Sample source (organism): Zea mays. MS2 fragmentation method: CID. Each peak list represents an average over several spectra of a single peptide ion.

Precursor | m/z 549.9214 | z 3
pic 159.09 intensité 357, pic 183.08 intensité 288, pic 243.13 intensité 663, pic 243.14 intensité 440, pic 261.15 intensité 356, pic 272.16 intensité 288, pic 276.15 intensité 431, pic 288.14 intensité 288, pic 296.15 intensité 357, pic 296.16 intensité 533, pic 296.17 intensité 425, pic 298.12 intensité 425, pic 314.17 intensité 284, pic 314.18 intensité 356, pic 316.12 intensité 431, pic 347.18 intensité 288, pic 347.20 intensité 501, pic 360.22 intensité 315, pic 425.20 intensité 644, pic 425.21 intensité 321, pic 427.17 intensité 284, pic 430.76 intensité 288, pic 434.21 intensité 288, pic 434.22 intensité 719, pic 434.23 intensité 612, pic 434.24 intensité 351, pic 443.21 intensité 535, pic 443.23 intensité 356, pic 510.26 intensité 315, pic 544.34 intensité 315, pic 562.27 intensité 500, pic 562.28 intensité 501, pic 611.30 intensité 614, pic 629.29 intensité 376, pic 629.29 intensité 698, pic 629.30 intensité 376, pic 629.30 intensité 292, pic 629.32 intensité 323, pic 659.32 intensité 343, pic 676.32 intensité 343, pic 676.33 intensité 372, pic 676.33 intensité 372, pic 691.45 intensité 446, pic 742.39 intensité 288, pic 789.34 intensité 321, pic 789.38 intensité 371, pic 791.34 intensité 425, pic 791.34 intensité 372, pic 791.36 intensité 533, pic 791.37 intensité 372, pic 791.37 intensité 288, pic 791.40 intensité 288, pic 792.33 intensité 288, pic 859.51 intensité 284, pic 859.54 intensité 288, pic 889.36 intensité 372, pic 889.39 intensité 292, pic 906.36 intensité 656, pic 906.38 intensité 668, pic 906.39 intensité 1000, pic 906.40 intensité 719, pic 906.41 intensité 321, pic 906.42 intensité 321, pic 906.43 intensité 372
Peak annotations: y2 = 276.15; y3 = 347.20; y4 = 434.22; y5 = 562.28; y6 = 676.33; y7 = 791.36; y8 = 906.38; b3 = 314.17; b4 = 443.21; b5 = 629.29; b6 = 742.39; y6-NH3 = 659.32; y8-NH3 = 889.36; b2-H2O = 183.08; b3-H2O = 296.16; b4-H2O = 425.21; b5-H2O = 611.30; imm(W) = 159.09
Peptide candidates:
1. EALEWLDDNQSAEK	very high, 99%
Explained intensity: 32%; Residues whose order the peaks leave open: E1-L3, E13-K14